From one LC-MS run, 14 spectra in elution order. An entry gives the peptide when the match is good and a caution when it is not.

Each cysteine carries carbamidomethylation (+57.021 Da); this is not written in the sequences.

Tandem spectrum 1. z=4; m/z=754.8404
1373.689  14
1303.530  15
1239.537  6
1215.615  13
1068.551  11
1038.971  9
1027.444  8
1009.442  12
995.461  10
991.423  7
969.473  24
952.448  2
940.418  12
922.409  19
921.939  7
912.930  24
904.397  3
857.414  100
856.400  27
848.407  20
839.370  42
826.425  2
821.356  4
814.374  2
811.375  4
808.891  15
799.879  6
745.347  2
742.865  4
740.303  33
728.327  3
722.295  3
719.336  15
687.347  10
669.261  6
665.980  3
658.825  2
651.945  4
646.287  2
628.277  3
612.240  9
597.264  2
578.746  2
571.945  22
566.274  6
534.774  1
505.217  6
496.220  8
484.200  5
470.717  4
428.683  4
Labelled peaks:
719.336,y6
856.400,y7 +H
969.473,y8 +L
1068.551,y9 +V
534.774,y9++
1215.615,y10 +F
1373.689,y12 +GT
687.347,y12++
808.891,y14++ +NE
857.414,y15++ +P
571.945,y15+++
921.939,y16++ +E
995.461,y17++ +M[Oxidation]
1038.971,y18++ +S
612.240,b6
669.261,b7 +G
740.303,b8 +A
839.370,b9 +V
940.418,b10 +T
470.717,b10++
1027.444,b11 +S
1303.530,b13 +M[Oxidation]E
952.448,y8-NH3
742.865,y13-H2O++
799.879,y14-H2O++
848.407,y15-H2O++
912.930,y16-H2O++
722.295,b8-H2O
821.356,b9-H2O
922.409,b10-H2O
1009.442,b11-H2O
505.217,b11-H2O++
578.746,b12-H2O++
1239.537,b13-CH4SO
811.375,a9
646.287,int(PNEGTF)
Peptide matches:
1) DGSSHQGAVTSM[Oxidation]EPNEGTFVLHNENNTK, firm
Modifications: oxidation on M12

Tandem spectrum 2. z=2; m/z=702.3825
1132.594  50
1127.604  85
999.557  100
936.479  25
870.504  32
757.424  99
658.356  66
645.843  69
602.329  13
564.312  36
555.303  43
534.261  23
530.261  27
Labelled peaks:
530.261,y4
658.356,y5 +K
757.424,y6 +V
870.504,y7 +L
999.557,y8 +E
1127.604,y9 +Q
564.312,y9++
645.843,y10++ +Y
534.261,b4
1132.594,b9
555.303,y9-H2O++
Peptide matches:
1) LYQELVKEEPR, firm
Modifications: none

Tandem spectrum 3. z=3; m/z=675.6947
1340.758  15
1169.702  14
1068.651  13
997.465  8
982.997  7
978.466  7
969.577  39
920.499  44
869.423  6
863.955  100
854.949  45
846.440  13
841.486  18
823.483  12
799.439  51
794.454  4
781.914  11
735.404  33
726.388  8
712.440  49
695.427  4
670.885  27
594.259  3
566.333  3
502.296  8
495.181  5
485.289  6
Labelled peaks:
502.296,y4
712.440,y6 +PI
841.486,y7 +E
969.577,y8 +K
485.289,y8++
1068.651,y9 +V
1169.702,y10 +T
1340.758,y12 +GN
670.885,y12++
735.404,y13++ +E
799.439,y14++ +Q
863.955,y15++ +E
920.499,y16++ +I
823.483,y7-H2O
726.388,y13-H2O++
854.949,y15-H2O++
566.333,int(PIQNI)
Peptide matches:
1) ANIEQEGNTVKEPIQNIK, firm
Modifications: none

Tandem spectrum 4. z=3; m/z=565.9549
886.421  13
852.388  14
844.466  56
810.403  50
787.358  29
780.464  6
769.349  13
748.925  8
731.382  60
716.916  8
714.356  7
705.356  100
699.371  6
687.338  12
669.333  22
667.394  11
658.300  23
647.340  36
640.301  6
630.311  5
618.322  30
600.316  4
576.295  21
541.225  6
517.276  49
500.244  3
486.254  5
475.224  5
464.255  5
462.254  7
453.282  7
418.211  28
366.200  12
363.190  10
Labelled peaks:
418.211,y3 +ENR
618.322,y5 +TV
705.356,y6 +S
852.388,y7 +M[Oxidation]
517.276,b4
731.382,b6 +VD
844.466,b7 +L
500.244,y4-NH3
600.316,y5-H2O
687.338,y6-H2O
453.282,b4-CH4SO
714.356,b6-NH3
780.464,b7-CH4SO
475.224,int(LM[Oxidation]VD)
Peptide matches:
1) KQLM[Oxidation]VDLM[Oxidation]STVENR, good
Modifications: oxidation on M4 and oxidation on M8
Probably mixed in: DLKEGDEVYANVSEK, 3+, precursor 565.94. Ions: y3 363.190, b4 486.254, y6 647.340, y7 810.403, b8 886.421

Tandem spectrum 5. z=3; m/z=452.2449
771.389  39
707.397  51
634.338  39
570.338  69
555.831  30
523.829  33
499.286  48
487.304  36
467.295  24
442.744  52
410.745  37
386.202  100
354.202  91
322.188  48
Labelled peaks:
487.304,y4
634.338,y5 +M[Oxidation]
771.389,y6 +H
386.202,y6++
442.744,y7++ +L
499.286,y8++ +L
555.831,y9++ +I
570.338,y5-CH4SO
707.397,y6-CH4SO
354.202,y6-CH4SO++
410.745,y7-CH4SO++
523.829,y9-CH4SO++
Peptide matches:
1) DEILLHM[Oxidation]AQLR, fair
2) DELLLHMSQLR, speculative
Another sequence also explains some of the peaks.

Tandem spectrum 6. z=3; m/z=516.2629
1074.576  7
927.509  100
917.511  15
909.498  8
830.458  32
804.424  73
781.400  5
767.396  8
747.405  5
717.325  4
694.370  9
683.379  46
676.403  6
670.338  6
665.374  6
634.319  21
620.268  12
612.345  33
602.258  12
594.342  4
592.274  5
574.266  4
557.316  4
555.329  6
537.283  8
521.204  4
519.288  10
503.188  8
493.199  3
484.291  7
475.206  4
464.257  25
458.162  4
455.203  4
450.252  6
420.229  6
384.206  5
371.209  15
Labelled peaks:
371.209,y3 +HSK
484.291,y4 +L
555.329,y5 +A
612.345,y6 +G
683.379,y7 +A
830.458,y8 +F
927.509,y9 +P
464.257,y9++
1074.576,y10 +F
620.268,b7
717.325,b8 +P
594.342,y6-H2O
665.374,y7-H2O
909.498,y9-H2O
602.258,b7-H2O
592.274,a7
Peptide matches:
1) VGDGGSFPFAGALHSK, firm
Modifications: none

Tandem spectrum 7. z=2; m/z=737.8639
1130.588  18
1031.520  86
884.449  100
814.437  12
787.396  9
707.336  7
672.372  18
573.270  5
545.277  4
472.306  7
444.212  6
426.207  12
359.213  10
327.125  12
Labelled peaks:
672.372,y6
787.396,y7 +D
884.449,y8 +P
1031.520,y9 +F
1130.588,y10 +V
444.212,b5
573.270,b6-H2O
Peptide matches:
1) GGETVFPDAEIPSR, good
Modifications: none

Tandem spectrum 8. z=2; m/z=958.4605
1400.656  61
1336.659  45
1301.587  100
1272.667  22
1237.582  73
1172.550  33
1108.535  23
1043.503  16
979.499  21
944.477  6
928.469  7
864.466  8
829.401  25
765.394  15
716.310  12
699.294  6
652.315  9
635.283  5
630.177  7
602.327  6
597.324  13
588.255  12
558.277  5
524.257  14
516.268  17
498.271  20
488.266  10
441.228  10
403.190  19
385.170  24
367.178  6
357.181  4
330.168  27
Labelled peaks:
441.228,y3 +FM[Oxidation]K
588.255,y4 +M[Oxidation]
716.310,y5 +Q
829.401,y6 +L
928.469,y7 +V
1043.503,y8 +D
1172.550,y9 +E
1301.587,y10 +E
1400.656,y11 +V
403.190,b4
516.268,b5 +L
524.257,y4-CH4SO
652.315,y5-CH4SO
699.294,y5-NH3
864.466,y7-CH4SO
979.499,y8-CH4SO
1237.582,y10-CH4SO
1336.659,y11-CH4SO
385.170,b4-H2O
597.324,b6-H2O
330.168,int(SEL)
Peptide matches:
1) SVSELVEEDVLQM[Oxidation]FM[Oxidation]K, firm
Modifications: oxidation on M13 and oxidation on M15

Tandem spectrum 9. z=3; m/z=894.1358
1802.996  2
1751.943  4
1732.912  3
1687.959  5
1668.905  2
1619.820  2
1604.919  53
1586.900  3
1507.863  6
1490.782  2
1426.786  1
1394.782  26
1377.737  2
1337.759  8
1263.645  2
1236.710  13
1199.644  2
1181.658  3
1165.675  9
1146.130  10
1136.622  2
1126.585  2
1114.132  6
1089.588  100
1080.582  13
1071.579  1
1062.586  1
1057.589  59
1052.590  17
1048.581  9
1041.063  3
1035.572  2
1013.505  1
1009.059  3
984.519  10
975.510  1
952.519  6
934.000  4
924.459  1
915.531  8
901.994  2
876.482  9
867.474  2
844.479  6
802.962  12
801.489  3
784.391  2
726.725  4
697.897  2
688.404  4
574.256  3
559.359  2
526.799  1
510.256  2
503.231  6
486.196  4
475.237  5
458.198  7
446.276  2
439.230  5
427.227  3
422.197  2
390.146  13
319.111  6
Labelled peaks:
446.276,y4
559.359,y5 +I
688.404,y6 +E
801.489,y7 +I
915.531,y8 +N
1052.590,y9 +H
526.799,y9++
1165.675,y10 +I
1236.710,y11 +A
1337.759,y12 +T
1394.782,y13 +G
697.897,y13++
1507.863,y14 +L
1604.919,y15 +P
802.962,y15++
1751.943,y16 +M[Oxidation]
876.482,y16++
934.000,y17++ +D
984.519,y18++ +T
1041.063,y19++ +L
1089.588,y20++ +P
1146.130,y21++ +L
1181.658,y22++ +A
319.111,b3 +M[Oxidation]GN
390.146,b4 +A
503.231,b5 +L
1035.572,y9-NH3
1586.900,y15-H2O
1687.959,y16-CH4SO
844.479,y16-CH4SO++
867.474,y16-H2O++
1802.996,y17-CH4SO
901.994,y17-CH4SO++
952.519,y18-CH4SO++
975.510,y18-H2O++
1009.059,y19-CH4SO++
1057.589,y20-CH4SO++
1080.582,y20-H2O++
1114.132,y21-CH4SO++
439.230,b5-CH4SO
475.237,a5
574.256,int(PLTDM[Oxidation])
Peptide matches:
1) M[Oxidation]GNALPLTDM[Oxidation]PLGTAIHNIEITLGR, firm
Modifications: oxidation on M1 and oxidation on M10

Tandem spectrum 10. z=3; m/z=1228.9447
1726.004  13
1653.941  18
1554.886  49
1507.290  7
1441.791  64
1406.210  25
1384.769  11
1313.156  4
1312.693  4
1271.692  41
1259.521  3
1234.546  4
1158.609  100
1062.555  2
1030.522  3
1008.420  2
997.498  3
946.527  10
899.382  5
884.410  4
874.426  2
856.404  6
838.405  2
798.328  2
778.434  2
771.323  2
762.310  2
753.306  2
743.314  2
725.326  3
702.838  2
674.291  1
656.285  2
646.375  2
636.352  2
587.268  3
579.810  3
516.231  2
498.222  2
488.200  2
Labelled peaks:
646.375,y5
946.527,y8 +ATQ
1158.609,y10 +PD
579.810,y10++
1271.692,y11 +L
636.352,y11++
1384.769,y12 +L
1441.791,y13 +G
1554.886,y14 +L
1653.941,y15 +V
1406.210,y26++
516.231,b5
587.268,b6 +A
674.291,b7 +S
874.426,b9 +SL
1234.546,b13
498.222,b5-H2O
656.285,b7-H2O
743.314,b8-H2O
856.404,b9-H2O
488.200,int(TQEE)
Peptide matches:
1) VATEDASSLSTGDVADDYYAVLGLLPDATQEEIKK, good
Modifications: none

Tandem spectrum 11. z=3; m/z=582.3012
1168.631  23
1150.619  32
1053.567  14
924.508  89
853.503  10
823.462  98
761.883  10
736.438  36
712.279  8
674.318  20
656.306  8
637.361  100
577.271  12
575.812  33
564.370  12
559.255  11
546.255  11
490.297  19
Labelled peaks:
490.297,y4
637.361,y5 +F
736.438,y6 +V
823.462,y7 +S
924.508,y8 +T
1168.631,y10 +PF
577.271,b5
674.318,b6 +P
1053.567,y9-H2O
1150.619,y10-H2O
575.812,y10-H2O++
559.255,b5-H2O
656.306,b6-H2O
Peptide matches:
1) SVQFDPFTSVFETLK, good
Modifications: none

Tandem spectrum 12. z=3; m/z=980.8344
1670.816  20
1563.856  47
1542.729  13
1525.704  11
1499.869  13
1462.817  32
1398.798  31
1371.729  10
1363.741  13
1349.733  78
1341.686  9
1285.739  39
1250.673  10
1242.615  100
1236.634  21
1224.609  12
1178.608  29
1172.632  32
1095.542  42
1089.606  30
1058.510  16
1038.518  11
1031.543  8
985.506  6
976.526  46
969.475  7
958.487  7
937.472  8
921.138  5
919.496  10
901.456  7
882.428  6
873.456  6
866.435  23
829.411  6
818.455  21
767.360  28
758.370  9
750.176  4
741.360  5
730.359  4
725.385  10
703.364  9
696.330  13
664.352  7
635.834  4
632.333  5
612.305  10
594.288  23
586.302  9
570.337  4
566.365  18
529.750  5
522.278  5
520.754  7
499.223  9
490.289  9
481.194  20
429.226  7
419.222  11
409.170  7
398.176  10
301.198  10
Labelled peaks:
409.170,y3 +M[Oxidation]DK
696.330,y6 +SSL
767.360,y7 +A
866.435,y8 +V
937.472,y9 +A
1038.518,y10 +T
1095.542,y11 +G
1242.615,y12 +F
1341.686,y13 +V
1542.729,y15 +SN
1670.816,y17 +GA
758.370,b8
829.411,b9 +A
1058.510,b12 +ASA
632.333,y6-CH4SO
703.364,y7-CH4SO
1031.543,y11-CH4SO
1178.608,y12-CH4SO
1224.609,y12-H2O
1525.704,y15-NH3
741.360,b8-NH3
882.428,b10-H2O
969.475,b11-H2O
Peptide matches:
1) SAGIQSDVAASALVGASNVFGTAVASSLM[Oxidation]DK, good
Modifications: oxidation on M29
Probably mixed in: DPNATIIM[Oxidation]LGTGTGIAPFR, 2+, precursor 981.01. Ions: b6 612.305, b7 725.385, y8 818.455, y10 976.526, b9 985.506, y11 1089.606, y13 1349.733, y14 1462.817, y15 1563.856

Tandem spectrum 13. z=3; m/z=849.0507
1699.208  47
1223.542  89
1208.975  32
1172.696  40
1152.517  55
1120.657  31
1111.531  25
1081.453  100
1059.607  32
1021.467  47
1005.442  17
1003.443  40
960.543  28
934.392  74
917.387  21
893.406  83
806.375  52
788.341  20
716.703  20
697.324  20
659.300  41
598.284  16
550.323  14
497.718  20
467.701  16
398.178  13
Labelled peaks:
659.300,y5
806.375,y6 +F
893.406,y7 +S
1021.467,y8 +Q
1152.517,y9 +M
1223.542,y10 +A
934.392,b8
1081.453,b9 +F
Peptide matches:
1) TIGEM[Oxidation]EQEFLQAMQSFYYEGK, good
Modifications: oxidation on M5

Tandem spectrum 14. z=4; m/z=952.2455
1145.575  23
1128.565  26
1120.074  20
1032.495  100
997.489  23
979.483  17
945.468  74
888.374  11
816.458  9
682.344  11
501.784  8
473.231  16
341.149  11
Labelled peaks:
945.468,y8
473.231,y8++
1032.495,y9 +S
1145.575,y10 +L
1128.565,y10-NH3
682.344,int(PNELLD)
Peptide matches:
1) AGVPVILDVGGM[Oxidation]DTPIPNELLDSIDILSPNETELSR, tentative

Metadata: The sample was sourced from Arabidopsis thaliana. Thylakoids pelleted from leaf homogenate; plastoglobules released by sonication and floated on sucrose, lyophilized; SDS-PAGE, lanes cut into 7 or 9 slices, in-gel trypsin digestion; label-free nano-LC-MS/MS on Q Exactive. Experimental condition: strain: Col-0; time: 2.5 weeks growth; medium: soil, 16 hour photoperiod. Digestion enzyme: trypsin. Spectrometer: Q Exactive.